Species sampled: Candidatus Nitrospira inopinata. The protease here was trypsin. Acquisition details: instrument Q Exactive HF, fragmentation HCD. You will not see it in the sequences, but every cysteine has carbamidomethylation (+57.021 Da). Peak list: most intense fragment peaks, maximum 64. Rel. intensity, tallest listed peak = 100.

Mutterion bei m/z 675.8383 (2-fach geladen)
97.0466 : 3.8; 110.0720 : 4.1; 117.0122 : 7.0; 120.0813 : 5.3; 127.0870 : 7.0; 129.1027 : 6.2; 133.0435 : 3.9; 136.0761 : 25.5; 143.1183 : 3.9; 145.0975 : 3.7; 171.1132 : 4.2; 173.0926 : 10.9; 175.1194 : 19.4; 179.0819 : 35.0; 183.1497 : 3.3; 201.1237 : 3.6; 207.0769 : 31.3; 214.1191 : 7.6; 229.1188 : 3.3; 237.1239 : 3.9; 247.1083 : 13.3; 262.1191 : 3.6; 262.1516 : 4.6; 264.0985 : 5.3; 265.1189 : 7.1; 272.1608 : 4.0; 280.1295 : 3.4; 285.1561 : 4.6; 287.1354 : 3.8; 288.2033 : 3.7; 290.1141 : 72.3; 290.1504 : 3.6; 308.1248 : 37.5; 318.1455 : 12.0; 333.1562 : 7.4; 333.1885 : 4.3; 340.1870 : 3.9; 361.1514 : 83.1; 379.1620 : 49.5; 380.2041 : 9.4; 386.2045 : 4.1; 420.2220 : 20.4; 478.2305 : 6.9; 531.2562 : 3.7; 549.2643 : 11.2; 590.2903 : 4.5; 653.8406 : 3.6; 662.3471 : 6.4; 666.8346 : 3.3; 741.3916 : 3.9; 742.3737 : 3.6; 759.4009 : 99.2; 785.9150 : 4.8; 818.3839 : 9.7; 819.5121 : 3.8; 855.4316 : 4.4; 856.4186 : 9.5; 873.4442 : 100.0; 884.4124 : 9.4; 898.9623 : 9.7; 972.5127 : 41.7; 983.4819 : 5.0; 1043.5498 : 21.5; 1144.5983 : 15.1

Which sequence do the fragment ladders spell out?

Precursor (2+) at m/z 675.8383: neutral mass 1349.662 Da.

The y-ion series, read from the C-terminus, with a start of 19.018 (water plus a proton):
y1 175.1194: +156.1016 = R
y2 262.1516: +87.0322 = S
y3 333.1885: +71.0369 = A
y4 420.2220: +87.0335 = S
y5 549.2643: +129.0423 = E
y6 662.3471: +113.0828 = L/I
y7 759.4009: +97.0538 = P
y8 873.4442: +114.0433 = N
y9 972.5127: +99.0685 = V
y10 1043.5498: +71.0371 = A
y11 1144.5983: +101.0485 = T
Remainder from the last y ion to MH+: 206.07 = Y with the terminal +43.01

We read the b series from the N-terminus, starting from a proton (1.007):
b1 207.0769: +206.0696 = Y with the terminal +43.01
b2 308.1248: +101.0479 = T
b3 379.1620: +71.0372 = A
b4 478.2305: +99.0685 = V

Calculated mass 1349.658 Da; matched peptide [+43.0058]-YTAVNPLESASR. The ladders do not distinguish L from I.

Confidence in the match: 0.90
Interpreted peaks: 136.0761 (imm(Y)); 143.1183 (int(AV-CO)); 145.0975 (int(TA-CO)); 171.1132 (int(AV)); 173.0926 (int(TA)); 175.1194 (y1+); 179.0819 (a1+); 207.0769 (b1+); 214.1191 (int(VN)); 262.1516 (y2+); 272.1608 (int(TAV)); 280.1295 (a2+); 285.1561 (int(AVN)); 290.1141 (b2-H2O+); 308.1248 (b2+); 333.1885 (y3+); 340.1870 (int(PLE)); 361.1514 (b3-H2O+); 379.1620 (b3+); 380.2041 (y7++); 386.2045 (int(TAVN)); 420.2220 (y4+); 478.2305 (b4+); 531.2562 (y5-H2O+); 549.2643 (y5+); 662.3471 (y6+); 666.8346 (p-H2O++); 741.3916 (y7-H2O+); 742.3737 (y7-NH3+); 759.4009 (y7+); 855.4316 (y8-H2O+); 856.4186 (y8-NH3+); 873.4442 (y8+); 972.5127 (y9+); 1043.5498 (y10+); 1144.5983 (y11+)